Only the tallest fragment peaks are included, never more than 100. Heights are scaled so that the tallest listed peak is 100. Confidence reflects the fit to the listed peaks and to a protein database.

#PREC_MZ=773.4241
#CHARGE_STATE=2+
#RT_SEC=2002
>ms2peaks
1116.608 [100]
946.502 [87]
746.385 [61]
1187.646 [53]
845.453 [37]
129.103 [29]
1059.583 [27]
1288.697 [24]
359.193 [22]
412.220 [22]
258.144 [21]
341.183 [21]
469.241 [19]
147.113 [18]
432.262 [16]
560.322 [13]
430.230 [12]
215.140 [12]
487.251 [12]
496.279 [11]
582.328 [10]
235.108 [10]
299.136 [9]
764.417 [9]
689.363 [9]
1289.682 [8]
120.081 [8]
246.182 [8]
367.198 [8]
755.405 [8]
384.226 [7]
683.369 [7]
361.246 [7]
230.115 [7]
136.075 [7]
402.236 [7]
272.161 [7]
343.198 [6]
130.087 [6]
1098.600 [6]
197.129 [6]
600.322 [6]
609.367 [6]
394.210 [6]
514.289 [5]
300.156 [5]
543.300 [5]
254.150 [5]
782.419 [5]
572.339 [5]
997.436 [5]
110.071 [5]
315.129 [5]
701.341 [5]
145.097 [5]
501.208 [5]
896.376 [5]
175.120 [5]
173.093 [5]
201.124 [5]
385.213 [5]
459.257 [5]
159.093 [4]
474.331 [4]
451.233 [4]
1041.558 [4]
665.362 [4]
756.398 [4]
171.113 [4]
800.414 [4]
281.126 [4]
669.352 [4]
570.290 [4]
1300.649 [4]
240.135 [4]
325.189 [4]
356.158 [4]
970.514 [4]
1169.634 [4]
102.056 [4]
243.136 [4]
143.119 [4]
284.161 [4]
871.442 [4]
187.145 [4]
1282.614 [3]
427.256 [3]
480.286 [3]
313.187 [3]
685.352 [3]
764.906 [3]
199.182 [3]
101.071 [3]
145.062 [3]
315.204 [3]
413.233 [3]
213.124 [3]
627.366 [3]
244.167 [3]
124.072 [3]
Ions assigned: 147.113 [y1], 246.182 [y2], 432.262 [y3], 560.322 [y4], 689.363 [y5], 746.385 [y6], 845.453 [y7], 946.502 [y8], 1059.583 [y9], 1116.608 [y10], 1187.646 [y11], 1288.697 [y12], 145.062 [b2], 258.144 [b3], 359.193 [b4], 430.230 [b5], 487.251 [b6], 1300.649 [b13], 129.103 [y1-H2O], 130.087 [y1-NH3], 1098.600 [y10-H2O], 1169.634 [y11-H2O], 240.135 [b3-H2O], 341.183 [b4-H2O], 412.220 [b5-H2O], 469.241 [b6-H2O], 582.328 [b7-H2O], 683.369 [b8-H2O], 402.236 [a5], 459.257 [a6], 764.417 [p-H2O²⁺], 764.906 [p-NH3²⁺], 143.119 [int. GL-CO], 145.097 [int. TA-CO], 171.113 [int. GL], 173.093 [int. TA], 187.145 [int. LT-CO], 197.129 [int. LT-H2O], 201.124 [int. TV], 215.140 [int. LT], 230.115 [int. TAG], 254.150 [int. GLT-H2O], 272.161 [int. GLT], 315.129 [int. GEQ], 343.198 [int. GLTA], 501.208 [int. GEQW], 101.071 [imm. Q], 102.056 [imm. E], 159.093 [imm. W]
Peptide: SGLTAGLTVGEQWVK
Est. probability: 0.99
Close rivals: -
PTMs: none
Theoretical neutral mass: 1544.8199 Da
Mass error: +8.9 ppm
Intensity explained: 75%
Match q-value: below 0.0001
Protein match: Solute-binding protein/glutamate receptor:ATP/GTP-binding site motif A (P-loop):GTP-binding protein, HSR1-related:GTP-binding (MMP1334, Q6LXL6)
Protein positions: 150-164
Stretches of unproven order: S1-G2

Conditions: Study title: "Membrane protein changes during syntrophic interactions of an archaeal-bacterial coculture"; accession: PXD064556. Species in the dataset: Nitratidesulfovibrio vulgaris str. Hildenborough and Methanococcus maripaludis S2. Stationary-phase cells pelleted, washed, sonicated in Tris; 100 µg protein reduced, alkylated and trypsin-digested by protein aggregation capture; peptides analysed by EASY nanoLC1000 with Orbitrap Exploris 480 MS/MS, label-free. Sample conditions: treatment: monoculture; material: whole cells; medium: CCMA medium, anaerobic, 37 °C; time: stationary phase. Protein cleavage by trypsin. Instrument: Orbitrap Exploris 480 (fragmentation by HCD).